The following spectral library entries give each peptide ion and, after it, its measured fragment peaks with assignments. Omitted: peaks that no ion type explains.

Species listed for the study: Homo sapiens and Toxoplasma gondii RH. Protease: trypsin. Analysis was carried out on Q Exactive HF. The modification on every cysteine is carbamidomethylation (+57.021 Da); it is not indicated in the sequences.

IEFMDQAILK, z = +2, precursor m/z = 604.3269
120.081=28 immonium F
129.103=17 y1-H2O
147.113=15 y1
215.139=39 a2
243.134=30 b2
260.197=11 y2
315.131=11 internal-DQA
428.215=14 internal-DQAI
446.171=12 internal-MDQA
687.404=42 y6
818.446=35 y7
965.509=100 y8
1094.556=94 y9
Confidence: high

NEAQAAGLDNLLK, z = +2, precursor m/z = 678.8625
216.099=10 a2
244.094=27 b2
315.131=22 b3
487.329=15 y4
602.351=13 y5
670.342=41 precursor-NH3^2+
715.437=10 y6
772.457=83 y7
843.496=81 y8
914.534=100 y9
1025.562=63 y10-NH3
1042.588=22 y10
1113.626=51 y11
Confidence: high

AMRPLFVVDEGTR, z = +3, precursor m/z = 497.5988
120.081=15 immonium F
175.119=15 y1
444.217=13 y4-H2O
462.231=42 y4
569.327=28 b5
577.259=75 y5
676.330=59 y6
688.396=62 a6
716.394=100 b6
815.456=65 b7
Confidence: high

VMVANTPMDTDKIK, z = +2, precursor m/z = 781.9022
203.122=9 a2
231.117=11 b2
560.204=8 internal-PMDTD
573.285=6 y10-NH3^2+
604.370=9 y5
688.301=15 internal-PMDTDK
719.390=6 y6
773.382=10 precursor-NH3^2+
947.490=100 y8
1048.542=25 y9
1144.563=20 y10-H2O
1162.578=34 y10
1233.617=47 y11
1332.686=22 y12
Confidence: high